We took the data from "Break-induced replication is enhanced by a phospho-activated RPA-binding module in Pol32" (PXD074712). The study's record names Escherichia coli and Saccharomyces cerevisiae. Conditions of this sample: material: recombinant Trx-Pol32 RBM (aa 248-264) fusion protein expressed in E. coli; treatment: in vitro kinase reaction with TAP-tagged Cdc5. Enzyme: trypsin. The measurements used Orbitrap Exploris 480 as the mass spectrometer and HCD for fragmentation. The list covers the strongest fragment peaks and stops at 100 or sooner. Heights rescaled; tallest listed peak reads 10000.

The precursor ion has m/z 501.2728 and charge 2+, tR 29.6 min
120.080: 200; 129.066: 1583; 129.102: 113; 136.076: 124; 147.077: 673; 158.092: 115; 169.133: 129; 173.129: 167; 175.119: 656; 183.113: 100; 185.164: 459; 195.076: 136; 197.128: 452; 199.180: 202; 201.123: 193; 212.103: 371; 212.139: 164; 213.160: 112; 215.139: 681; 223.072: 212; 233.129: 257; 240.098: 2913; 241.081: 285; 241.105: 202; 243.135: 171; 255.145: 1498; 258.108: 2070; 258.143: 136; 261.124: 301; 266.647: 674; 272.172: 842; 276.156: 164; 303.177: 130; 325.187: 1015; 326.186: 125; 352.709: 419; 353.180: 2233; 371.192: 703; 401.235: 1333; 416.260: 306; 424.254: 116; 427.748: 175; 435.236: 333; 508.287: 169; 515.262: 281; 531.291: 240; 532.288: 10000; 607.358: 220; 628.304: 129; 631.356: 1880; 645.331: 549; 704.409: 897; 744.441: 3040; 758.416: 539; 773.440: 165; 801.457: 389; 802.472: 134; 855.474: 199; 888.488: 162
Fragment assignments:
imm Y 136.08
y1-NH3 158.09
int(VP-CO) 169.13
y1 175.12
int(LV-CO) 185.16
int(VP) 197.13
int(LV) 213.16
int(PY-CO) 233.13
b2-H2O 240.10
b2-NH3 241.08
y2-NH3 255.15
b2 258.11
int(PY) 261.12
y4 2+ 266.65
y2 272.17
b3-H2O 353.18
b3 371.19
y3 435.24
y4-NH3 515.26
y4 532.29
y5 631.36
y6 744.44
y7-NH3 855.47
Shortlist:
1. EQLVPYPR (prob. 99%)
Theoretical neutral mass: 1000.5342 Da; Precursor mass error: -3.1 ppm; Explained intensity: 70%; Backbone bonds with an ion: 6 of 7; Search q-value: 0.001; Measured neutral mass: 1000.531 Da; Residues whose order the peaks leave open: E1-Q2